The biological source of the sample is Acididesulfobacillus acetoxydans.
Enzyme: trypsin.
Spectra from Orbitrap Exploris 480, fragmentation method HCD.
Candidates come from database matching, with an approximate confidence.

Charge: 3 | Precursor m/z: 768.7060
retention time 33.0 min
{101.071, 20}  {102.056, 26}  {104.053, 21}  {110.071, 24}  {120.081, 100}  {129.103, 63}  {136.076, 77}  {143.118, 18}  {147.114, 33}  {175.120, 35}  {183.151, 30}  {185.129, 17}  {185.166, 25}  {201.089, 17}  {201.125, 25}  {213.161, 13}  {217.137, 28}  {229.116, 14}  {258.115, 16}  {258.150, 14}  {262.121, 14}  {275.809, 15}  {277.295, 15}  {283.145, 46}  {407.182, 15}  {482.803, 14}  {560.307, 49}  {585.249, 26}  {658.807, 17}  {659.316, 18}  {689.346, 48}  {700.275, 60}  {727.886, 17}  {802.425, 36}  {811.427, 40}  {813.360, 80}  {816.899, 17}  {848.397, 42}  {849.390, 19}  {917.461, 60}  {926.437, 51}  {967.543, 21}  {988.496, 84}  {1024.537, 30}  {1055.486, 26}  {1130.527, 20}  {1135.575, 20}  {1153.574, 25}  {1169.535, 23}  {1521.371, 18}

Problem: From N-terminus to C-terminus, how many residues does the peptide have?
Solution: A total of 20 residues.

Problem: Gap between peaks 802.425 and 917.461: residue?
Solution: The gap comes to 115.036. The residue that fits is aspartate (D), residue mass 115.027.

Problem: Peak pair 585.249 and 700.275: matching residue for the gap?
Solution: With a residue mass of 115.027, aspartate (D) matches the gap of 115.026.

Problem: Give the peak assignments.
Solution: imm Q (101.071) | imm E (102.056) | imm M (104.053) | imm H (110.071) | imm F (120.081) | y1-H2O (129.103) | y1 (147.114) | internal NF (262.121) | b7^2 (407.182) | y5 (560.307) | b5 (585.249) | b11^2 (658.807) | y6 (689.346) | b6 (700.275) | y7 (802.425) | b7 (813.360) | y8 (917.461) | b8 (926.437) | y9 (988.496) | b9 (1055.486) | y10 (1135.575) | b10 (1169.535)

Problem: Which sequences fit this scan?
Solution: THM(ox)AQDIIENFADLEGQEVK [secure, 99%]

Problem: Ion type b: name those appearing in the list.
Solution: b5, b6, b7, b8, b9, b10 and b11.

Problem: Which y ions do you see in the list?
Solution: y1, y5, y6, y7, y8, y9 and y10.

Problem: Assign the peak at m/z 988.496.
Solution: m/z 988.496, ion y9, the last 9 residues (ADLEGQEVK), charge 1+.